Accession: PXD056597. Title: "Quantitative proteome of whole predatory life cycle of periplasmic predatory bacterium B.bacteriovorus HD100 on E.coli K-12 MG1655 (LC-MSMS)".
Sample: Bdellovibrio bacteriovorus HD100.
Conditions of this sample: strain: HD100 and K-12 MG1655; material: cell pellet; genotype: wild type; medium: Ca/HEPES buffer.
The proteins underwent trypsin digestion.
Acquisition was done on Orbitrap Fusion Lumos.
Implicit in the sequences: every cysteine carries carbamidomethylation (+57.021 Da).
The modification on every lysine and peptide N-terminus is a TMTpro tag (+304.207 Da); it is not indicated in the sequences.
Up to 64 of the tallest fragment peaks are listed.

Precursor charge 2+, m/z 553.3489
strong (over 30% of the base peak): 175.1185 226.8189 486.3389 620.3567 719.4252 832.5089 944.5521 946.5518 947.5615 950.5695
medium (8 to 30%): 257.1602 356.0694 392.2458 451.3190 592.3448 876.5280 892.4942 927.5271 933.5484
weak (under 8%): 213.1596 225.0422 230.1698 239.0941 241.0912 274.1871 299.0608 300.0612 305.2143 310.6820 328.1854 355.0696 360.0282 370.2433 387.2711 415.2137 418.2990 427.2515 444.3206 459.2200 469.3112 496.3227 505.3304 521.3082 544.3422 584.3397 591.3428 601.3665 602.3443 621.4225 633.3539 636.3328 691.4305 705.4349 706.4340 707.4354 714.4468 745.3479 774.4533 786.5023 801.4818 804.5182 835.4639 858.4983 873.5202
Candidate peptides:
* SLDVLVR (confidence 0.99)
Mods: only the fixed ones | Theoretical neutral mass: 1104.6827 Da | Precursor mass error: +0.5 ppm | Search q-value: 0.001 | Protein match: Lipoprotein (Bd1804, Q6MM41) | Location: 50-56
What each peak is: 175.1185 is y1 +R | 274.1871 is y2 +V | 387.2711 is y3 +L | 486.3389 is y4 +V | 601.3665 is y5 +D | 714.4468 is y6 +L | 392.2458 is b1 +S | 505.3304 is b2 +L | 620.3567 is b3 +D | 719.4252 is b4 +V | 832.5089 is b5 +L | 257.1602 is y2-NH3 | 370.2433 is y3-NH3 | 469.3112 is y4-NH3 | 584.3397 is y5-NH3 | 602.3443 is b3-H2O | 691.4305 is a4 | 804.5182 is a5 | 544.3422 is precursor-H2O 2+ | 213.1596 is int(VL) | 328.1854 is int(LDV) | 427.2515 is int(DVLV) | 305.2143 is tag ion